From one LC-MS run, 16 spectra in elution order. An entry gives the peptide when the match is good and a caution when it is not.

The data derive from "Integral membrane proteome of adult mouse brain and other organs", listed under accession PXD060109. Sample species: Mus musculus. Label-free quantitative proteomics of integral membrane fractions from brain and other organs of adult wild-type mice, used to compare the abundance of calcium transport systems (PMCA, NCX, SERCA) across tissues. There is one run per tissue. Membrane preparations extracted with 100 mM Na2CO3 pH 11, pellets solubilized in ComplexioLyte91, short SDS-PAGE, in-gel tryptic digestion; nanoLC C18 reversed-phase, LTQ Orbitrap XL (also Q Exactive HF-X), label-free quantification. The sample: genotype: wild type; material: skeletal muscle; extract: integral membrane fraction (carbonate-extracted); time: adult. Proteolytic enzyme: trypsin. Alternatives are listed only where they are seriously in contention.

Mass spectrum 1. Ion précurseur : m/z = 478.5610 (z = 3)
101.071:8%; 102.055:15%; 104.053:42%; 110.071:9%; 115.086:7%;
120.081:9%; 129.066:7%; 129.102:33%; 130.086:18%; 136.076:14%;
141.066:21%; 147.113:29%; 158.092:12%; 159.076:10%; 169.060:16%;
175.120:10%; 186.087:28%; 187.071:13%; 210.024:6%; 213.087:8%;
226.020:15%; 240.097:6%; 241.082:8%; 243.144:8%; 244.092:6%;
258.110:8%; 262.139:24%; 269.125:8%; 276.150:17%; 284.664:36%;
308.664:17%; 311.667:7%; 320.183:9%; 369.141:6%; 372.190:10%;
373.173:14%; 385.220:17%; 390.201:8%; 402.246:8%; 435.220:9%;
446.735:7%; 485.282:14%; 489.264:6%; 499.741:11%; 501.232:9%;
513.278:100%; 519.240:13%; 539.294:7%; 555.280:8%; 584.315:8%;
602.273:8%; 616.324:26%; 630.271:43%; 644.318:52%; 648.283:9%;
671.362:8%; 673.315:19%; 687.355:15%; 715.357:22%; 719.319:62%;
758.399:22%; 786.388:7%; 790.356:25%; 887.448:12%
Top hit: IRDQMAAT(+27.99)EQDK 90%
Calculated mass: 1432.6616 Da; Residues the ladder does not order: I1-D3
What each peak is:
y1+	147.113
y2+	262.139
y3+	390.201
y4+	519.240
y5+	648.283
y6+	719.319
y7+	790.356
b3+	385.220
b4+	513.278
b5+	644.318
b6+	715.357
b7+	786.388
y1-H2O+	129.102
y1-NH3+	130.086
y3-H2O+	372.190
y3-NH3+	373.173
y4-H2O+	501.232
y5-H2O+	630.271
a4+	485.282
a5+	616.324
a6+	687.355
a7+	758.399
EQ-H2O internal	240.097
DQ internal	244.092
EQ internal	258.110
imm Q	101.071
imm E	102.055
imm M	104.053

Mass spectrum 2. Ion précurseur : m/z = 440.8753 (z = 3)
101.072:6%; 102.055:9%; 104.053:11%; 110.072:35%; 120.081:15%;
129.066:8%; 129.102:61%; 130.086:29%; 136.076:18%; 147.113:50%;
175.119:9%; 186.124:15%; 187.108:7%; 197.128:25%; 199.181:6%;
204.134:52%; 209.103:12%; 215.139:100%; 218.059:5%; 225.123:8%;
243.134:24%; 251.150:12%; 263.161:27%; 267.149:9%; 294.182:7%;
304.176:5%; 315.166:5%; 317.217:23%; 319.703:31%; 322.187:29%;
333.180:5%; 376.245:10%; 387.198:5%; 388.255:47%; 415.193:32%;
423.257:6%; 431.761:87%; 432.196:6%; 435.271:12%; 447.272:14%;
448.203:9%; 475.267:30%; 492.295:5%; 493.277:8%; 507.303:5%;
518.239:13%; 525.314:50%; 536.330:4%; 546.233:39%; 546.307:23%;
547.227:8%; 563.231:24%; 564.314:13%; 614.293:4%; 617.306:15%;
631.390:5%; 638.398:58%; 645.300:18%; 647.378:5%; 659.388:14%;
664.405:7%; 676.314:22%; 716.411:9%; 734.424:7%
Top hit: REEMVLDDS(+27.99)AK 90%
Calculated mass: 1319.6027 Da; Residues the ladder does not order: R1-E2, S9-A10
What each peak is:
y1+	147.113
y3+	333.180
y4+	448.203
y5+	563.231
y6+	676.314
y9++	518.239
b3+	415.193
b4+	546.233
b5+	645.300
y1-H2O+	129.102
y1-NH3+	130.086
y3-H2O+	315.166
a3+	387.198
a5+	617.306
imm E	102.055
imm M	104.053

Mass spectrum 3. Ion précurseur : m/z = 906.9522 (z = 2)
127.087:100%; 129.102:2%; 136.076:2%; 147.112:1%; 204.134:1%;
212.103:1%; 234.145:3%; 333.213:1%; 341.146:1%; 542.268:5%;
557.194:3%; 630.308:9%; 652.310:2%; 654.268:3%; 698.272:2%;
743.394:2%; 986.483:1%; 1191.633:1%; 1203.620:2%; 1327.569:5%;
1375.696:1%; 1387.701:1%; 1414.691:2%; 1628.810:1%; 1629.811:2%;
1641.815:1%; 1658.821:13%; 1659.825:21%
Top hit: HLEKYGPNELPAEEGK as its M+2 isotope 90%
Calculated mass: 1809.8897 Da; Residues the ladder does not order: H1-K4, Y5-G6, N8-E9, P11-E14
What each peak is:
y1+	147.112
y2+	204.134
y6+	630.308
y7+	743.394
y9+	986.483
y10++	542.268
y12++	652.310
y1-H2O+	129.102
y13-NH3+	1414.691
imm Y	136.076

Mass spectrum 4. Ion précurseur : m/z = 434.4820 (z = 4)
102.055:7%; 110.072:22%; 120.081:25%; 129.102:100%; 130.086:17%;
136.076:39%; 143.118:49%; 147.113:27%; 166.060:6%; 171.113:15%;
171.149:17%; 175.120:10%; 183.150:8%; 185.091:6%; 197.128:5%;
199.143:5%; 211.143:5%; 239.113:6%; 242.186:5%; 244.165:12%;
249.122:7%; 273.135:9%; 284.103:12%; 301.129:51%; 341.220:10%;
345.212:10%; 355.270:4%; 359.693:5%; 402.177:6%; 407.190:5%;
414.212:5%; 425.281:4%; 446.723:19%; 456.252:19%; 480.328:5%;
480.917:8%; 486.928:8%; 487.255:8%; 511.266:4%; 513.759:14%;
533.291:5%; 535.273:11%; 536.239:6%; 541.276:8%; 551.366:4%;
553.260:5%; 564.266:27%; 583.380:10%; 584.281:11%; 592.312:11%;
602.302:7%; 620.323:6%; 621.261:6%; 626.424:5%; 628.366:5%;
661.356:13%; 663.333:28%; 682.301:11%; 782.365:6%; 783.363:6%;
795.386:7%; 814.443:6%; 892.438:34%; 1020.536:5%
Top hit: IYHTSIKPLEQS(+27.99)YK 85%
Calculated mass: 1733.8988 Da; Residues the ladder does not order: T4-I6, Q11-Y13
What each peak is:
y1+	147.113
y4+	553.260
y5+	682.301
y6+	795.386
y7+	892.438
y7++	446.723
y8+	1020.536
y11++	661.356
y12+++	486.928
y13+++	541.276
b3+	414.212
y1-H2O+	129.102
y1-NH3+	130.086
y3-H2O+	407.190
y4-NH3+	536.239
b5-H2O+	584.281
YHT internal	402.177
imm E	102.055
imm H	110.072
imm Y	136.076

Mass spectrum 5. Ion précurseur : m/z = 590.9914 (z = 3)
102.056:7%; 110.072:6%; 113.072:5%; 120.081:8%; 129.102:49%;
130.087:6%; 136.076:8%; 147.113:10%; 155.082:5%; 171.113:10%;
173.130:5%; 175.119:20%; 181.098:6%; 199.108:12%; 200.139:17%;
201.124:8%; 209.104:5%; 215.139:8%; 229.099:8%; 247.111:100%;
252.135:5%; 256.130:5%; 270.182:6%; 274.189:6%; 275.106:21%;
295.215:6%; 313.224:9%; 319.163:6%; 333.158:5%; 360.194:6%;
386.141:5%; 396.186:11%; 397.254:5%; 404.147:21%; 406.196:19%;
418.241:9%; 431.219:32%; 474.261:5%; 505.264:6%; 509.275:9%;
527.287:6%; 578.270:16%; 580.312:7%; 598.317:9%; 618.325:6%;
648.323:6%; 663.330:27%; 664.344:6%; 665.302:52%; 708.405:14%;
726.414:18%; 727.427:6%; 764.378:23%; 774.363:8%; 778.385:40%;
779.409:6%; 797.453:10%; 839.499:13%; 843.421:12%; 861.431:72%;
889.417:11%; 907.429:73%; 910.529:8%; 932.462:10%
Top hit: AKIPGTGTLAPTASVSGS(+27.99)K 75% or AKIPGTGTLAPTASVS(+27.99)GSK 10%
The peaks do not settle the modification site.
What each peak is, assuming the first:
y1+	147.113
y3+	319.163
y4+	406.196
y5+	505.264
y7+	663.330
y8+	764.378
y9+	861.431
y9++	431.219
y10+	932.462
b2+	200.139
b3+	313.224
b8+	726.414
b9+	839.499
b10+	910.529
y1-H2O+	129.102
y1-NH3+	130.087
y9-H2O+	843.421
b3-H2O+	295.215
b8-H2O+	708.405
PGT internal	256.130

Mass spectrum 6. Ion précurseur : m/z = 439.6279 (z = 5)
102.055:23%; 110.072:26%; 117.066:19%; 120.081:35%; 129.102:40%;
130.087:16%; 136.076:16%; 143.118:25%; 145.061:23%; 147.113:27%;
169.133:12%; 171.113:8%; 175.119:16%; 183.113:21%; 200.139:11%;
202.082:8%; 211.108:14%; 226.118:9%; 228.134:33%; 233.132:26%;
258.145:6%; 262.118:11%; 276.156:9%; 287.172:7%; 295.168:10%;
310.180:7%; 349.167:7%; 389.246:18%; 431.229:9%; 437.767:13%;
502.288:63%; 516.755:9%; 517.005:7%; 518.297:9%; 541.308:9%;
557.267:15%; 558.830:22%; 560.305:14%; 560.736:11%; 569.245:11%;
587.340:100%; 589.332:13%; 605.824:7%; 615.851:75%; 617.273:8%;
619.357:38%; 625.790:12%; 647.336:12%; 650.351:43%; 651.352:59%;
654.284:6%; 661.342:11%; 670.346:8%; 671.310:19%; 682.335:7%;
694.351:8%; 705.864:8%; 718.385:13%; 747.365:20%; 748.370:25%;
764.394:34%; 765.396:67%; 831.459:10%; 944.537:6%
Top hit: LGLRNDN(+0.98)AEEHLLEAENKK 60% or LGLRN(+0.98)DNAEEHLLEAENKK 35%
The peaks do not settle the modification site.
What each peak is, assuming the first:
y1+	147.113
y3+	389.246
y4+	518.297
y5+	589.332
y5++	295.168
y6+	718.385
y7+	831.459
y8+	944.537
y9++	541.308
y10++	605.824
y11++	670.346
y12++	705.864
y18+++	694.351
b2+	171.113
b10++	557.267
b11++	625.790
b12++	682.335
y1-H2O+	129.102
y1-NH3+	130.087
y11-H2O++	661.342
b6-H2O+	651.352
b11-NH3++	617.273
a2+	143.118
imm E	102.055
imm H	110.072

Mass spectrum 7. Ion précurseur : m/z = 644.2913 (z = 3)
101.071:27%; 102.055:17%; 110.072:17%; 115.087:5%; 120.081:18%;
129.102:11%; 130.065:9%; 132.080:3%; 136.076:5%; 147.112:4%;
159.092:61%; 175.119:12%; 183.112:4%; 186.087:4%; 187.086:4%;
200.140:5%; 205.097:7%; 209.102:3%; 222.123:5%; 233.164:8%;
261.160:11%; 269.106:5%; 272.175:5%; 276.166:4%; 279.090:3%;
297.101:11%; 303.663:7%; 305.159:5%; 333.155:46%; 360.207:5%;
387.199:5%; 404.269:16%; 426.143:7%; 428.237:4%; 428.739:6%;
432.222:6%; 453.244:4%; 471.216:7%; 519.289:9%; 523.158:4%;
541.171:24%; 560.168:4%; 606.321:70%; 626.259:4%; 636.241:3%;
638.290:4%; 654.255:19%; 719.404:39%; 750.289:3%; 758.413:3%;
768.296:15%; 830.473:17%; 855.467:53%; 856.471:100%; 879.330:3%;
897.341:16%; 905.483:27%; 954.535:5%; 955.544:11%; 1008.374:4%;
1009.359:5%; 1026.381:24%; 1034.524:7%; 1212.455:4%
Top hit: (+27.99)-MHEDINEEWISDKTR 90%
Calculated mass: 1929.8527 Da; Residues the ladder does not order: M1-H2, D12-K13
What each peak is:
y1+	175.119
y2+	276.166
y4+	519.289
y5+	606.321
y5++	303.663
y6+	719.404
y6++	360.207
y7+	905.483
y7++	453.244
y8+	1034.524
b2+	297.101
b3+	426.143
b4+	541.171
b5+	654.255
b6+	768.296
b7+	897.341
b8+	1026.381
b9+	1212.455
b2-H2O+	279.090
b4-H2O+	523.158
b5-H2O+	636.241
b6-H2O+	750.289
b7-H2O+	879.330
b8-H2O+	1008.374
b8-NH3+	1009.359
a2+	269.106
a5+	626.259
p-H2O+++	638.290
WIS internal	387.199
imm E	102.055
imm H	110.072
imm W	159.092

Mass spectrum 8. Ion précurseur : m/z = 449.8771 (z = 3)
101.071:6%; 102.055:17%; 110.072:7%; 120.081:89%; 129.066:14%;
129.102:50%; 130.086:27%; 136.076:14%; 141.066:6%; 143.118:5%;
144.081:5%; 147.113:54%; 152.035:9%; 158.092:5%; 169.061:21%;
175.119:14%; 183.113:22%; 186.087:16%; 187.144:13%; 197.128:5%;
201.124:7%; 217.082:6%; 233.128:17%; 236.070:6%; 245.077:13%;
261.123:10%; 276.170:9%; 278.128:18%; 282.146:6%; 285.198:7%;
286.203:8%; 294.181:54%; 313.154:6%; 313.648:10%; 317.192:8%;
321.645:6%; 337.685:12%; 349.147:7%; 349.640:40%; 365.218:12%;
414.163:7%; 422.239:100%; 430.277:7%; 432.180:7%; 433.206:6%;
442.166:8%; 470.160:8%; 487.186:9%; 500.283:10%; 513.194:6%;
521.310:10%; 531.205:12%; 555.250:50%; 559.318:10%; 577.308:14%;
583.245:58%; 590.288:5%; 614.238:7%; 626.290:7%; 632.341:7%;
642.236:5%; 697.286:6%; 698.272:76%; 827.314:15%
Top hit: not identified

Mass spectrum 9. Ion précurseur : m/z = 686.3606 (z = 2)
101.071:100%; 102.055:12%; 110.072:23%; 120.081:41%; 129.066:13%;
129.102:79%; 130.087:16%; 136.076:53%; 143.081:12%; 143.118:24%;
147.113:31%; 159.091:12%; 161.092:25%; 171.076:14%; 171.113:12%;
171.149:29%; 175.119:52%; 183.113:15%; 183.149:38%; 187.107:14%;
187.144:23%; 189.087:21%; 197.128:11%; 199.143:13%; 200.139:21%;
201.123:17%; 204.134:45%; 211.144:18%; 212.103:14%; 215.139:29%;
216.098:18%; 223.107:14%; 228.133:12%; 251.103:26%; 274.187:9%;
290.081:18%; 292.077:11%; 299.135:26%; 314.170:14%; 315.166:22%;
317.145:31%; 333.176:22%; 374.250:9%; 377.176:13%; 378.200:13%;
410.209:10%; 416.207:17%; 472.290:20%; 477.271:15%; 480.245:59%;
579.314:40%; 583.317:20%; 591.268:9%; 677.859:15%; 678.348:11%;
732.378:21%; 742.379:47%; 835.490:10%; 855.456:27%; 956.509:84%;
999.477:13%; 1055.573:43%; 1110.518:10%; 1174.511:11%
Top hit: TSQVTLYVFE(+57.02)K 70% or TSQVTLYVFEK(+57.02) 5%
The peaks do not settle the modification site.
What each peak is, assuming the first:
y1+	147.113
y2+	333.176
y3+	480.245
y4+	579.314
y5+	742.379
y6+	855.456
y7+	956.509
y8+	1055.573
b2+	189.087
b3+	317.145
y1-H2O+	129.102
y1-NH3+	130.087
y2-H2O+	315.166
y9-H2O++	583.317
b2-H2O+	171.076
b3-H2O+	299.135
a2+	161.092
VT-H2O internal	183.113
TL-CO internal	187.144
TL-H2O internal	197.128
QV-CO internal	200.139
VT internal	201.123
TL internal	215.139
SQ internal	216.098
QV internal	228.133
TLY internal	378.200
YVF internal	410.209
VTLY internal	477.271
imm Q	101.071
imm F	120.081
imm Y	136.076

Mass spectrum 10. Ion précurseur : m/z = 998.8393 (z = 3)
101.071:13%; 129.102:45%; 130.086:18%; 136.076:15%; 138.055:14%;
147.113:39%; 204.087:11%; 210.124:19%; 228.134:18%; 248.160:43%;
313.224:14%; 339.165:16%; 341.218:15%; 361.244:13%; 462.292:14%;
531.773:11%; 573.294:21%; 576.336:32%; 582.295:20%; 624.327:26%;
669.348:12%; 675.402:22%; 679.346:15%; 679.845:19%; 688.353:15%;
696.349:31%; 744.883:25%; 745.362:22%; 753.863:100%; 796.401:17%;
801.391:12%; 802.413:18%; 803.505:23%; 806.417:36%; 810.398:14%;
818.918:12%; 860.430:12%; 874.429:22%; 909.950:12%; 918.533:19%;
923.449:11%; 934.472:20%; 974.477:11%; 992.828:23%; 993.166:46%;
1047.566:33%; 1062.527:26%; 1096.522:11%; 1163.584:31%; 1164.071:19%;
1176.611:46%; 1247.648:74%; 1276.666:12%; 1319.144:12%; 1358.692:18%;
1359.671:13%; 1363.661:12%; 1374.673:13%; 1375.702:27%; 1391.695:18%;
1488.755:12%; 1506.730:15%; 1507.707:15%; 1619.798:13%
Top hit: (+27.99)-KALQEAHQQTLDDLQAEEDKVNTLTK 90%
Calculated mass: 2993.4942 Da; Residues the ladder does not order: K1-A2, Q4-A6
What each peak is:
y1+	147.113
y2+	248.160
y3+	361.244
y4+	462.292
y5+	576.336
y6+	675.402
y7+	803.505
y8+	918.533
y9+	1047.566
y10+	1176.611
y11+	1247.648
y11++	624.327
y12+	1375.702
y12++	688.353
y14++	802.413
b2+	228.134
b3+	341.218
b6+	669.348
b7+	806.417
b8+	934.472
b9+	1062.527
b9++	531.773
b10+	1163.584
b10++	582.295
b11+	1276.666
b12+	1391.695
b12++	696.349
b13+	1506.730
b13++	753.863
b14+	1619.798
b14++	810.398
b15++	874.429
b16++	909.950
b17++	974.477
b19++	1096.522
y1-NH3+	130.086
y12-NH3+	1358.692
y12-H2O++	679.346
y12-NH3++	679.845
y23-NH3++	1319.144
b2-H2O+	210.124
b10-H2O++	573.294
b12-NH3+	1374.673
b14-H2O++	801.391
a1+	129.102
a3+	313.224
p-H2O+++	992.828
p-NH3+++	993.166
imm Q	101.071

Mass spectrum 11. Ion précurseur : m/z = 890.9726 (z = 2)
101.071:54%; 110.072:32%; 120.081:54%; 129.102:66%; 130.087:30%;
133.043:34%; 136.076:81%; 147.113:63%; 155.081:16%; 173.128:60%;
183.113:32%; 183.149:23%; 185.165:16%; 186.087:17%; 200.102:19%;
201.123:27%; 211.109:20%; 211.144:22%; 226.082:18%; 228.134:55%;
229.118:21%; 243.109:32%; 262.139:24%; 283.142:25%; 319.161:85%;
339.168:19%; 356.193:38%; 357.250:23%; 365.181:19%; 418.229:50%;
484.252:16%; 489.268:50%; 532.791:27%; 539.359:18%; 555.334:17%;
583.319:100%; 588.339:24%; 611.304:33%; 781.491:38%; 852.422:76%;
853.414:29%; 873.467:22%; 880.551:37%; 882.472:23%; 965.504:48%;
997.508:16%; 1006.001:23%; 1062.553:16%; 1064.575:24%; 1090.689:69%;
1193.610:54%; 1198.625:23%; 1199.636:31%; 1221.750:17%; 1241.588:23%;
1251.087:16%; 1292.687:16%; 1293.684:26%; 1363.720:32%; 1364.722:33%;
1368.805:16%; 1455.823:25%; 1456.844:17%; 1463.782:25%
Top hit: (+27.99)-ARDIVPGDIVEVAVGDK 30%
What each peak is:
y1+	147.113
y2+	262.139
y3+	319.161
y4+	418.229
y5+	489.268
y6+	588.339
y12+	1198.625
b4+	484.252
b5+	583.319
b8+	852.422
b9+	965.504
b10+	1064.575
b10++	532.791
b11+	1193.610
b12+	1292.687
b13+	1363.720
y1-H2O+	129.102
y1-NH3+	130.087
AVG internal	228.134
PGDIVE internal	611.304
y12+ M+1	1199.636
b13+ M+1	1364.722

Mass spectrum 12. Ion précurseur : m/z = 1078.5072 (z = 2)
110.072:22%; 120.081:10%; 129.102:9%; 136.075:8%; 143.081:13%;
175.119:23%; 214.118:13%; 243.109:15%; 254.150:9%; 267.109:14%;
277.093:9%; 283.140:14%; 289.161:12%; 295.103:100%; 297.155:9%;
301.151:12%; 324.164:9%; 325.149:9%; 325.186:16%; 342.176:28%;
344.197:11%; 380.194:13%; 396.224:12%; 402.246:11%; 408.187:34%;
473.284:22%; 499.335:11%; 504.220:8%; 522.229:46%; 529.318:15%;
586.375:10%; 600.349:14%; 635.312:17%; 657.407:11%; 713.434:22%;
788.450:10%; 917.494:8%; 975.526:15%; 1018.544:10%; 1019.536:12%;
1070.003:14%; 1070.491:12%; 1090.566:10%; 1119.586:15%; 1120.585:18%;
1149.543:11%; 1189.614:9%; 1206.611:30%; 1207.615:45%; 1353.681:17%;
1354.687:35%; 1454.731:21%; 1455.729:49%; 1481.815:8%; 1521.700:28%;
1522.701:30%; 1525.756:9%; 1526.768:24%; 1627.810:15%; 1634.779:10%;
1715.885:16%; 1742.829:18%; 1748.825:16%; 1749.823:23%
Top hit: (+27.99)-EHINLGC(+57.02)DVDFDIAGPSIR 90%
Calculated mass: 2155.0004 Da; Residues the ladder does not order: E1-H2, G6-D8, F11-D12, G15-I18
What each peak is:
y1+	175.119
y5+	529.318
y6+	600.349
y7+	713.434
y9+	975.526
y10+	1090.566
y11+	1189.614
y14+	1521.700
y15+	1634.779
y16+	1748.825
b2+	295.103
b3+	408.187
b4+	522.229
b5+	635.312
b2-H2O+	277.093
b4-H2O+	504.220
a2+	267.109
a3+	380.194
p-NH3++	1070.003
imm H	110.072
imm F	120.081
y14+ M+1	1522.701
y16+ M+1	1749.823

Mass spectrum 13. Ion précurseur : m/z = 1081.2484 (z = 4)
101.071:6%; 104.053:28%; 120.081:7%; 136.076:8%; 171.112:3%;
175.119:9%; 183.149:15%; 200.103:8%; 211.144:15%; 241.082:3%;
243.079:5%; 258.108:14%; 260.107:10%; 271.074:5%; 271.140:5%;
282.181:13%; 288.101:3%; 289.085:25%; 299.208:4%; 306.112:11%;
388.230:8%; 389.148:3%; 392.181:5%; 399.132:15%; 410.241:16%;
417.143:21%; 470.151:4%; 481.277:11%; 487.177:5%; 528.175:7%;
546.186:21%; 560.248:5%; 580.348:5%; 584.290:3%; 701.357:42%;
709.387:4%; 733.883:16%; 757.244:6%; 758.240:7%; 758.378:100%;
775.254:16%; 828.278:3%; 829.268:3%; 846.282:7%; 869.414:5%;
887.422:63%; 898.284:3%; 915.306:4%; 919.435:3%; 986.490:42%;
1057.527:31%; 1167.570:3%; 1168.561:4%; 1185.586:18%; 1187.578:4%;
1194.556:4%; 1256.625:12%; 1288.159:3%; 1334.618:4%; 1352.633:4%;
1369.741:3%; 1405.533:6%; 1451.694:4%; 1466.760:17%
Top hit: (+27.99)-EMQENDASMQNVVFDYLHATAFQGTPLAQAVEGPSENVR 30%
What each peak is:
y1+	175.119
y3+	388.230
y6+	701.357
y7+	758.378
y8+	887.422
y9+	986.490
y10+	1057.527
y11+	1185.586
y12+	1256.625
y14+	1466.760
y14++	733.883
b2+	289.085
b3+	417.143
b4+	546.186
b6+	775.254
b12+	1405.533
y8-H2O+	869.414
y11-H2O+	1167.570
y11-NH3+	1168.561
y11-H2O++	584.290
b2-H2O+	271.074
b3-H2O+	399.132
b4-H2O+	528.175
b6-H2O+	757.244
b7-H2O+	828.278
b7-NH3+	829.268
b8-H2O+	915.306
a3+	389.148
AV internal	171.112
PL-CO internal	183.149
AQ internal	200.103
PL internal	211.144
QE internal	258.108
MQ internal	260.107
AQA internal	271.140
PLA internal	282.181
DYL internal	392.181
PLAQ internal	410.241
PLAQA internal	481.277
QEND internal	487.177
PLAQAV internal	580.348
imm Q	101.071
imm M	104.053
imm F	120.081
imm Y	136.076

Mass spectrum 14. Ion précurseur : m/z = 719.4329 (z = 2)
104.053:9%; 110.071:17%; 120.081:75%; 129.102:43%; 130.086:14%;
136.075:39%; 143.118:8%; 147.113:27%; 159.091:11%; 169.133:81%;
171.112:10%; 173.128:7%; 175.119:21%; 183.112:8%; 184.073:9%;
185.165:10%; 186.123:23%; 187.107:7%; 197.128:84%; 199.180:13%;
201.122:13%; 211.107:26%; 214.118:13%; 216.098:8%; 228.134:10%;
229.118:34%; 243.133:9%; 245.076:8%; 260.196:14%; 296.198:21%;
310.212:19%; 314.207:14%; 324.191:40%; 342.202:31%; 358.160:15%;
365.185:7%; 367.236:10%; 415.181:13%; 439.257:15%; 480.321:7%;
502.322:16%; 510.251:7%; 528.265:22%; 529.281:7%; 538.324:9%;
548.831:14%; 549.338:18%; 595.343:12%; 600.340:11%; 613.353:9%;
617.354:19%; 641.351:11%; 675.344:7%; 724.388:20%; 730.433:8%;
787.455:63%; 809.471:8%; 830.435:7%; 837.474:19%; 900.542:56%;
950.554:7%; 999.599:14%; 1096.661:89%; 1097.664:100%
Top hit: (+27.99)-ISLPVIGLDELLK 75% or IS(+27.99)LPVIGLDELLK 10%
The peaks do not settle the modification site.
What each peak is, assuming the first:
y1+	147.113
y2+	260.196
y4+	502.322
y5+	617.354
y6+	730.433
y7+	787.455
y8+	900.542
y9+	999.599
y10+	1096.661
y10++	548.831
b2+	229.118
b3+	342.202
b4+	439.257
b5+	538.324
y1-H2O+	129.102
y1-NH3+	130.086
b2-H2O+	211.107
b3-H2O+	324.191
a2+	201.122
a3+	314.207
LPV internal	310.212
LDE internal	358.160
PVIG internal	367.236
GLDE internal	415.181
PVIGL internal	480.321
PVIGLD internal	595.343
y10++ M+1	549.338
y10+ M+1	1097.664

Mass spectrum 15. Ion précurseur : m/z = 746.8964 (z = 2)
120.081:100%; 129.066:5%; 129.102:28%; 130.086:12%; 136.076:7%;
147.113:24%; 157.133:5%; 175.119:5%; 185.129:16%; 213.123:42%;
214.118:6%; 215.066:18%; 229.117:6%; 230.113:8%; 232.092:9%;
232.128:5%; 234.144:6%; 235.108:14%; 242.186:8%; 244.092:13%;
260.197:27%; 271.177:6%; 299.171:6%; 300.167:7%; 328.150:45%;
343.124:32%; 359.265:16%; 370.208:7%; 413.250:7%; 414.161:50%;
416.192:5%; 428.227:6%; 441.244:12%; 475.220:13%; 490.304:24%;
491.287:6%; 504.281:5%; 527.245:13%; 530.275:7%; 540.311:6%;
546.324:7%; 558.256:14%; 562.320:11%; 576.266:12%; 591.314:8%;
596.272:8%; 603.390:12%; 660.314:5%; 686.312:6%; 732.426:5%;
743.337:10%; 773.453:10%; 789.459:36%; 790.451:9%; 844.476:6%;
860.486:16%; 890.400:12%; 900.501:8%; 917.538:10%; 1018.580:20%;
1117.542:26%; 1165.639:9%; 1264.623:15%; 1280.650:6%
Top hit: (+27.99)-ALDFTQWLMVLK 90%
Calculated mass: 1491.7796 Da; Residues the ladder does not order: A1-L2
What each peak is:
y1+	147.113
y2+	260.197
y3+	359.265
y4+	490.304
y5+	603.390
y6+	789.459
y7+	917.538
y8+	1018.580
y9+	1165.639
b2+	213.123
b3+	328.150
b4+	475.220
b5+	576.266
b7+	890.400
y1-H2O+	129.102
y1-NH3+	130.086
y2-H2O+	242.186
y7-NH3+	900.501
b5-H2O+	558.256
b6-H2O+	686.312
a2+	185.129
LD internal	229.117
TQ internal	230.113
TQW internal	416.192
QWL internal	428.227
WLMV internal	530.275
imm F	120.081

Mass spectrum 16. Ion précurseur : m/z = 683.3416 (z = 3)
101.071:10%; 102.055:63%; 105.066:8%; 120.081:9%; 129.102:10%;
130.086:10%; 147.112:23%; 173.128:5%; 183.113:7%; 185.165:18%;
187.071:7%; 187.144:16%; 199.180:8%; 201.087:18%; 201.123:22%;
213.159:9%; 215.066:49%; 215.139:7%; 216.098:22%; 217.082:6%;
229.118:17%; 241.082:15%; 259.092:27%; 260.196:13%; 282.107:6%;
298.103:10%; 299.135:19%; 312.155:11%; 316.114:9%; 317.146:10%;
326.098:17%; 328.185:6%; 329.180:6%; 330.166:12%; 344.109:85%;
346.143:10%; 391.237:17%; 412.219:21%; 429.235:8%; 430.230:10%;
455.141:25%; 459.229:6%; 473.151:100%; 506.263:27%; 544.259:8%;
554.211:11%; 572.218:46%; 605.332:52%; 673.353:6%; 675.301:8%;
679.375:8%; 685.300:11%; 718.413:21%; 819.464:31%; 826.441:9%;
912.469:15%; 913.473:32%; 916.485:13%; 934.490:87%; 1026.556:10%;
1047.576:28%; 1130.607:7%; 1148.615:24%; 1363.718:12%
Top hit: (+27.99)-DAEEVISQTIDTIVDMIK 85%
Calculated mass: 2047.0031 Da; Residues the ladder does not order: D1-A2, S7-Q8
What each peak is:
y1+	147.112
y2+	260.196
y3+	391.237
y4+	506.263
y5+	605.332
y6+	718.413
y7+	819.464
y8+	934.490
y9+	1047.576
y10+	1148.615
y12+	1363.718
b2+	215.066
b3+	344.109
b4+	473.151
b5+	572.218
b6+	685.300
y1-H2O+	129.102
y1-NH3+	130.086
y8-H2O+	916.485
y10-H2O+	1130.607
y12-H2O++	673.353
b3-H2O+	326.098
b4-H2O+	455.141
b5-H2O+	554.211
a2+	187.071
a3+	316.114
IS-CO internal	173.128
IS-H2O internal	183.113
VI-CO internal	185.165
TI-CO internal	187.144
AE internal	201.087
IS internal	201.123
VI internal	213.159
TI internal	215.139
SQ internal	216.098
DT internal	217.082
EV internal	229.118
EE-H2O internal	241.082
EE internal	259.092
SQT-H2O internal	299.135
TID-H2O internal	312.155
SQT internal	317.146
IVD internal	328.185
ISQ internal	329.180
TID internal	330.166
VDM internal	346.143
EVIS internal	429.235
ISQT internal	430.230
IVDM internal	459.229
imm Q	101.071
imm E	102.055